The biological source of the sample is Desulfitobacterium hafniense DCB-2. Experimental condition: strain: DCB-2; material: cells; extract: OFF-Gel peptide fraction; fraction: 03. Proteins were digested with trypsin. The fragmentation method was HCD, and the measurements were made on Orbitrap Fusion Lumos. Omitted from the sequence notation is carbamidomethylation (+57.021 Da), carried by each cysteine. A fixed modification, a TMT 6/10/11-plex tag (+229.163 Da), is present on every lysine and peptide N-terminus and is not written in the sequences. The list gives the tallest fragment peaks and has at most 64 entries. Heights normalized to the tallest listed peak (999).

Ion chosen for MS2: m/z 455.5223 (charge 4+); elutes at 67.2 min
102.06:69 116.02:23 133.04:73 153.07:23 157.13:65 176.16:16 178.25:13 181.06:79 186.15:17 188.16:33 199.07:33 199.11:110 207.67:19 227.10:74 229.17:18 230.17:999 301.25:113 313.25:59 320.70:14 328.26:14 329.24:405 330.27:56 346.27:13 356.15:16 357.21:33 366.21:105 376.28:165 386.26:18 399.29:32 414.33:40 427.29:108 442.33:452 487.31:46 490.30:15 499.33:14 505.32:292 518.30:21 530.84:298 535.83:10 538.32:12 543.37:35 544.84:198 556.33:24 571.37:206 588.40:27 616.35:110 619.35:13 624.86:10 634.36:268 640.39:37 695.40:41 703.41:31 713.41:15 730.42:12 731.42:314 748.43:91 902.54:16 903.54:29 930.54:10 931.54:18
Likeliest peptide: VIECKPEEK, probability 0.99
PTMs: only the fixed ones
Formula: C72[13C]12H142N15[15N]3O23S
Theoretical neutral mass: 1818.0530 Da
Error: +3.9 ppm
Matched intensity: 76%
Bonds covered: 7 of 8
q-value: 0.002
From protein: 4-hydroxy-3-methylbut-2-enyl diphosphate reductase (ispH, B8G2Q3)
Position in protein: 610-618
Annotation: imm. E (102.06), imm. C(cam) (133.04), PE-CO internal (199.11), PE internal (227.10), tag ion (230.17), a(1) (301.25), b(1) (329.24), PEE internal (356.15), y(4)-H2O++ (357.21), y(4)++ (366.21), y(1) (376.28), a(2) (414.33), b(2) (442.33), y(2)-H2O (487.31), CK-CO internal (490.30), y(2) (505.32), CK internal (518.30), b(5)-H2O++ (535.83), a(3) (543.37), b(5)++ (544.84), b(3) (571.37), y(3)-H2O (616.35), y(6)++ (624.86), y(3) (634.36), y(4)-H2O (713.41), y(4) (731.42)